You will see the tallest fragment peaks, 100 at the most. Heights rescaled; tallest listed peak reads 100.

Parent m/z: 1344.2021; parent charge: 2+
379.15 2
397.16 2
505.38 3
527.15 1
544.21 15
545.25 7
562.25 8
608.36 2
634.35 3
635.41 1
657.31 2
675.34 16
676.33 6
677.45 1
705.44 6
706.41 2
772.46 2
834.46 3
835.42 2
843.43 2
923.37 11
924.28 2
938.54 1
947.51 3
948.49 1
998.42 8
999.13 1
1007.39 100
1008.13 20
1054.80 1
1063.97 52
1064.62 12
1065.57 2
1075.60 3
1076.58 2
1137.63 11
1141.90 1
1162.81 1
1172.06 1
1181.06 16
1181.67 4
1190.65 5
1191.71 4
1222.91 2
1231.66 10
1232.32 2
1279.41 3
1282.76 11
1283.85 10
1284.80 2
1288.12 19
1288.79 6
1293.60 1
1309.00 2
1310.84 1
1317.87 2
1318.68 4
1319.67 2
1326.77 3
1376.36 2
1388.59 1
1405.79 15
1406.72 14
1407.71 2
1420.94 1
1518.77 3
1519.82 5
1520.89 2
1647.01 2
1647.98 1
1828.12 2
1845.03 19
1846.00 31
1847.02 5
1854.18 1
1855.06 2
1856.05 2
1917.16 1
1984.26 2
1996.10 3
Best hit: [Acetyl]-ALTSFLPAPTQLSQDQLEAEEK[TMT6plex]
Confidence: almost certain, 99%
Elemental formula: C116[13C]4H192N27[15N]O41
Share of listed intensity explained: 68%
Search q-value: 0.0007
Protein match: SNW domain-containing protein 1 (SNW1, Q13573)
Species: Homo sapiens
Measured neutral mass: 2686.390 Da
Labelled peaks:
y(2): 505.38
y(3): 634.35
y(4): 705.44
y(5): 834.46
y(6): 947.51
y(7): 1075.60
y(8): 1190.65
y(9): 1318.68
y(10): 1405.79
y(11): 1518.77
y(14): 1845.03
y(14)++: 923.37
y(16)++: 1007.39
y(17)++: 1063.97
y(19)++: 1181.06
y(21)++: 1288.12
b(5): 562.25
b(6): 675.34
b(7): 772.46
b(12): 1282.76
y(16)-NH3: 1996.10
b(4)-H2O: 397.16
b(5)-H2O: 544.21
b(5)-H2O iso1: 545.25
y(3) iso1: 635.41
b(6) iso1: 676.33
y(4) iso1: 706.41
y(6) iso1: 948.49
y(7) iso1: 1076.58
y(8) iso1: 1191.71
b(12) iso1: 1283.85
y(9) iso1: 1319.67
y(10) iso1: 1406.72

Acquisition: The sample under study is from Homo sapiens. Proteins were proteolysed with trypsin. Spectra were recorded on Orbitrap Fusion using CID fragmentation. Fragment m/z values are accurate only to about 0.5.